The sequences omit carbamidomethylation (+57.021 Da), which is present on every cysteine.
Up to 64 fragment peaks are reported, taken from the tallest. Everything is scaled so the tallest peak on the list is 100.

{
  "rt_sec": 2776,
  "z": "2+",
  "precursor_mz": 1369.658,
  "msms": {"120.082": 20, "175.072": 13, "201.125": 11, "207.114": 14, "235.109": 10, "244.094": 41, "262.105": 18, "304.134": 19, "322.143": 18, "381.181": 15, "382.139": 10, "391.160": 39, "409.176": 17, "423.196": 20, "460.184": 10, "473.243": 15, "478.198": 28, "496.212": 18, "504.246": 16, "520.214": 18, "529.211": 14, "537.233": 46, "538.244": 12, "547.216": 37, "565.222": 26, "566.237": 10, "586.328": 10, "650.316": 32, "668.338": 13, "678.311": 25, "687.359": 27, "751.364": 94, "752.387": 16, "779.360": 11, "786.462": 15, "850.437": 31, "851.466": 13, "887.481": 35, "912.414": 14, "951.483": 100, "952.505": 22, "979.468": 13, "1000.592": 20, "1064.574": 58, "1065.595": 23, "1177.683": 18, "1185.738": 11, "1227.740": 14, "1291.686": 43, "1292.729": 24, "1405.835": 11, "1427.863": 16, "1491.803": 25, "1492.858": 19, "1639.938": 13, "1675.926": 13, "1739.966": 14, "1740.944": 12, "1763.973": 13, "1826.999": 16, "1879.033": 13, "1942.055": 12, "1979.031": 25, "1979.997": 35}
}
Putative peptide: SSSFSSITDSTM[Oxidation]SLNIITVTLNM[Oxidation]EK
Estimated confidence: 0.99
Molecular formula: C114H192N28O45S2; Calculated mass: 2737.3038 Da; Cleavages seen: 13 of 24; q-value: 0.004; Taxon: Homo sapiens; Neutral mass: 2737.301 Da; Order not shown by the fragments: S6-M12, S13-L14, N15-I16, M23-K25
Assigned peaks: 120.082 imm(F); 175.072 b2; 201.125 internal SI; 207.114 internal SF-CO; 235.109 internal SF; 244.094 b3-H2O; 262.105 b3; 322.143 internal SSF; 381.181 a4; 391.160 b4-H2O; 409.176 b4; 423.196 y3; 478.198 b5-H2O; 496.212 b5; 520.214 y4-NH3; 537.233 y4; 565.222 b6-H2O; 650.316 y5; 678.311 b7-H2O; 751.364 y6; 779.360 b8-H2O; 850.437 y7; 887.481 y8-CH4SO; 951.483 y8; 1064.574 y9; 1291.686 y11; 1491.803 y13

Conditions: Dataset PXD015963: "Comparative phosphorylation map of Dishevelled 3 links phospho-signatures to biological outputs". The sample was obtained from Homo sapiens. Conditions of this sample: strain: HEK293T; material: cells, anti-FLAG immunoprecipitate (DVL3 gel band); genotype: FLAG-DVL3 overexpression; treatment: Aurora A co-expression; extract: unenriched digest. Proteins were cut into peptides with trypsin. Acquisition details: instrument LTQ Orbitrap Elite, fragmentation HCD.